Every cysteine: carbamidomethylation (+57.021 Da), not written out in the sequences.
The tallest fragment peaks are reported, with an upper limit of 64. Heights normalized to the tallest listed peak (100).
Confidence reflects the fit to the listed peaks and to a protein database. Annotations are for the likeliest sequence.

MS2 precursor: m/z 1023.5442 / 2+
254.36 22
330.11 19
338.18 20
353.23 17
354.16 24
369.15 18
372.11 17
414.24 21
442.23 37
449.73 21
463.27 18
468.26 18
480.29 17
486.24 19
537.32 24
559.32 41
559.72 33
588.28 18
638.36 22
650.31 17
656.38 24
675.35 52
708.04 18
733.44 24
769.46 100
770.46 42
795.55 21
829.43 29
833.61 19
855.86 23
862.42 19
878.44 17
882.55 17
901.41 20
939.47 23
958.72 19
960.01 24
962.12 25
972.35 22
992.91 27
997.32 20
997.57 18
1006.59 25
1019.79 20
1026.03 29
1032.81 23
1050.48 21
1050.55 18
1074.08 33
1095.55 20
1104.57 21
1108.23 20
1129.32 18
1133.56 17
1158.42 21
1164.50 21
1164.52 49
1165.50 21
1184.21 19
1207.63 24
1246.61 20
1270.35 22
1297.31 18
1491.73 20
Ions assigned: 559.32 = y5, 1164.52 = y10, 1491.73 = y13 +TIL, 442.23 = b5, 656.38 = b7 +IT, 769.46 = b8 +I, 882.55 = b9 +L, 997.57 = b10 +D, 537.32 = b6-H2O, 638.36 = b7-H2O, 414.24 = a5, 770.46 = b8 isotope, 1165.50 = y10 isotope
Candidates:
* LGIASITILDTNCDPTLTK, 90%
Formula: C88H152N22O31S
Calculated monoisotopic mass: 2045.0715 Da
Mass error: +1.2 ppm
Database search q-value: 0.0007
Protein: Small ribosomal subunit protein uS2c (rps2, P30389)
Order not fixed by the main ion series: L1-S5, T11-D14, P15-K19

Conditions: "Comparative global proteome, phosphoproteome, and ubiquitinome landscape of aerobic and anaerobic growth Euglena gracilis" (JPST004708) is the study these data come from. The biological material was derived from Euglena gracilis. Experimental condition: strain: NIES-48; material: cells; treatment: aerobic; medium: nitrogen-free modified Cramer-Myers medium pH 3.5; extract: K-epsilon-GG ubiquitin remnant peptide enrichment; method: timsTOF HT, 60 min gradient, DDA. Enzyme: trypsin. Fragment m/z values are accurate only to about 0.5.